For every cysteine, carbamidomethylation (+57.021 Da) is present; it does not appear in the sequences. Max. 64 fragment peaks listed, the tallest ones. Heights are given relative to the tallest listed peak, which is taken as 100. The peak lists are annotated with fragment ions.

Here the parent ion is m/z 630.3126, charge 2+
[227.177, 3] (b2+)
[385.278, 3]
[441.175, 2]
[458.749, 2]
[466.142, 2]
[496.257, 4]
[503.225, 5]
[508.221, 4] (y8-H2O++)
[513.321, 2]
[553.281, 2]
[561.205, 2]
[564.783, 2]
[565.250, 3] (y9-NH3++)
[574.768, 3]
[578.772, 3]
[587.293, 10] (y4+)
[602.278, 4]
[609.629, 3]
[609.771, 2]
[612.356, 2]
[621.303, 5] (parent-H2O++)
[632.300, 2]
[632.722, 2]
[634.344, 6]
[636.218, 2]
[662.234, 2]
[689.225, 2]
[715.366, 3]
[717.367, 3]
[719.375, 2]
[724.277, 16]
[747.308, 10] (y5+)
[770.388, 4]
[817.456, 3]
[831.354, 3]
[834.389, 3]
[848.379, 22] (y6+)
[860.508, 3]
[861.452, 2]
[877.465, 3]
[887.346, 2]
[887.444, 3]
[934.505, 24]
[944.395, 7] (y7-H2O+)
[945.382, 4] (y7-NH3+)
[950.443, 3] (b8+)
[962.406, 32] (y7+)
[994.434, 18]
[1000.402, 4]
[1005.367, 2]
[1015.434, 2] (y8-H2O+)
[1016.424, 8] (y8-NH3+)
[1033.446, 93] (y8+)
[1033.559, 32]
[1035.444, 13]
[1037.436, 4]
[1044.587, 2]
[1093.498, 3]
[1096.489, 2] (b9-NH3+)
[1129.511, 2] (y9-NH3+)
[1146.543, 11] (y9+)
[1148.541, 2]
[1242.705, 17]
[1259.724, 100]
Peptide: LIANTCNYYK
Estimated probability: 99%
Runners-up: nothing close
Chemical formula: C56H86N14O17S
Monoisotopic mass: 1258.6016 Da
Intensity explained: 40%
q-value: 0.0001
Neutral mass: 1258.611 Da

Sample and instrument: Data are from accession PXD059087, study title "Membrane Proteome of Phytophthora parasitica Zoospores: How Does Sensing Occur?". Sample species: Phytophthora nicotianae. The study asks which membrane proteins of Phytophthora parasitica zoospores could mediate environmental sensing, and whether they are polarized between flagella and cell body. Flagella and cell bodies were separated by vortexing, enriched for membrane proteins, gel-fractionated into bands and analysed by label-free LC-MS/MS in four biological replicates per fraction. The sample: material: zoospore flagella membrane fraction; time: zoospore stage; medium: V8 liquid medium, then 2% water agar for 7 days, zoospores released in water; extract: membrane-enriched (Mem-PER), SDS-PAGE gel band in-gel tryptic digest. Digestion was done with trypsin. Spectrometer: timsTOF Pro.